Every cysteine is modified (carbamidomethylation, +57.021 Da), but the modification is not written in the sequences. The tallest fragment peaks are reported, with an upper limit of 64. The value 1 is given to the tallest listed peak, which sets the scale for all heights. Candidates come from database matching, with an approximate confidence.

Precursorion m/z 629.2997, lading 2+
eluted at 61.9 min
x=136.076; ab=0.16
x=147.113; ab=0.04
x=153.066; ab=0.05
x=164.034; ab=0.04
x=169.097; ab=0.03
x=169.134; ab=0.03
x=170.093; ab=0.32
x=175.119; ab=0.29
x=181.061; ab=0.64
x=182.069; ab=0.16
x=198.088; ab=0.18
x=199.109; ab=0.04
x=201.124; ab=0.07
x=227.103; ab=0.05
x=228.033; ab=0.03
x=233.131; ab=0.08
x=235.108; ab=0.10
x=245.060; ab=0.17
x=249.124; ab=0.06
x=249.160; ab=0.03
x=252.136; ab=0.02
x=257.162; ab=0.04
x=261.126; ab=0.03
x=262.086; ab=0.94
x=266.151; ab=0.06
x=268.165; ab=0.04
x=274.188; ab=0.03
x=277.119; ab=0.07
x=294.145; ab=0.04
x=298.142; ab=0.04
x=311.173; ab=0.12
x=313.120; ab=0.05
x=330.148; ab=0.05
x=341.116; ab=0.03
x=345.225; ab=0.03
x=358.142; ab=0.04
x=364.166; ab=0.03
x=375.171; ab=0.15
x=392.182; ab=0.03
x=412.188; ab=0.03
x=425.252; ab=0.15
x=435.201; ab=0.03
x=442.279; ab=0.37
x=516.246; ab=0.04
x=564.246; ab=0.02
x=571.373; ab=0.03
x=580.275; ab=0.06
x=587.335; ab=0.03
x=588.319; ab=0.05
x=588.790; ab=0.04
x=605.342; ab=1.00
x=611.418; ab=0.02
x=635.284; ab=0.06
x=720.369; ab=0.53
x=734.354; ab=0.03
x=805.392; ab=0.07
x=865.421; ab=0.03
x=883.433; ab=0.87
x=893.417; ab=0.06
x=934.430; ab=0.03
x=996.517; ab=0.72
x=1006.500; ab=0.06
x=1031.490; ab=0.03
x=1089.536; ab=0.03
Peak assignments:
- 175.119: y1 +R
- 274.188: y2 +V
- 345.225: y3 +A
- 442.279: y4 +P
- 605.342: y5 +Y
- 720.369: y6 +D
- 883.433: y7 +Y
- 996.517: y8 +L
- 262.086: b2 +NM(ox)
- 375.171: b3 +L
- 257.162: y2-17
- 425.252: y4-17
- 588.319: y5-17
- 865.421: y7-18
- 198.088: b2-64
- 245.060: b2-17
- 311.173: b3-64
- 358.142: b3-17
- 169.097: PA internal
- 233.131: M(ox)L-28 internal
- 261.126: M(ox)L internal
- 268.165: PAV internal
- 392.182: LYD internal
- 136.076: imm. Y
Top candidate: NM(ox)LYDYPAVR
P(correct): 99%
PTMs: oxidation on M2
Formula: C56H84N14O17S
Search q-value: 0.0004
Observed mass: 1256.585 Da
Residues the ladder does not order: N1-M2

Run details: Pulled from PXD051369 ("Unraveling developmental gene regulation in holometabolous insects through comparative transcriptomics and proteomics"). Sample organism: Bombyx mori. Experimental condition: material: whole animal; time: pupa, day 3 post-pupation; stage: pupa. The digestion used trypsin. Measured on Orbitrap Exploris 480 (HCD).